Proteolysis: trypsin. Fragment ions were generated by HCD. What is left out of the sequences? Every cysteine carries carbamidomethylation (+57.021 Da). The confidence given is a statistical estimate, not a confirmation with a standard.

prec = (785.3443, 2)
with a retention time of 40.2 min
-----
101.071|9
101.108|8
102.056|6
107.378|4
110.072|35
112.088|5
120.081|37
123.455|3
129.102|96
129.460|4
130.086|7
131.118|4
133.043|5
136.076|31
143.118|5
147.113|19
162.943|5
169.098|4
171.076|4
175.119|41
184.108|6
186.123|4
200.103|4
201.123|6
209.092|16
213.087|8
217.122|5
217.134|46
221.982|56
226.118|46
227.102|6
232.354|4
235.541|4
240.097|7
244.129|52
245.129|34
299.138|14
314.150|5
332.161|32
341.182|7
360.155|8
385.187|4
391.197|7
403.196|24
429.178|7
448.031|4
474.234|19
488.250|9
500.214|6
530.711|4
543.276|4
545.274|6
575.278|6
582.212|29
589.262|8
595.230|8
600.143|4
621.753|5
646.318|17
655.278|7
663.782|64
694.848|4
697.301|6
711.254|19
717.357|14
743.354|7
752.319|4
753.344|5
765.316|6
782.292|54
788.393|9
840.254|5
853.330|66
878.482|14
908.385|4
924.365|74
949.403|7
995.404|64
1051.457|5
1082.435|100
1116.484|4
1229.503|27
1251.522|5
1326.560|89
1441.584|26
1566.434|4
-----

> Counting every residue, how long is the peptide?
Residue count: 14.

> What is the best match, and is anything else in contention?
KDPFSAAAAECSCR, probability 99%

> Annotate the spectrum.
{"1082.435": "y10", "1326.560": "y12", "924.365": "y8", "853.330": "y7", "995.404": "y9", "663.782": "y12²⁺", "782.292": "y6", "244.129": "b2", "226.118": "b2-H2O", "217.134": "int. PF-CO", "175.119": "y1", "120.081": "immonium F", "245.129": "int. PF", "332.161": "int. PFS", "582.212": "y4", "1229.503": "y11", "1441.584": "y13", "403.196": "int. PFSA", "474.234": "int. PFSAA", "711.254": "y5", "646.318": "b6", "717.357": "b7", "488.250": "b4", "788.393": "b8", "101.108": "a1", "360.155": "int. DPF", "213.087": "int. DP", "341.182": "b3", "227.102": "b2-NH3", "545.274": "int. PFSAAA", "102.056": "immonium E", "575.278": "b5", "112.088": "immonium R-NH3", "133.043": "immonium C(cam)", "314.150": "int. PFS-H2O"}

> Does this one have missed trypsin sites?
Yes; the enzyme missed 1, after K1.

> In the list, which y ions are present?
y1, y4, y5, y6, y7, y8, y9, y10, y11, y12 and y13.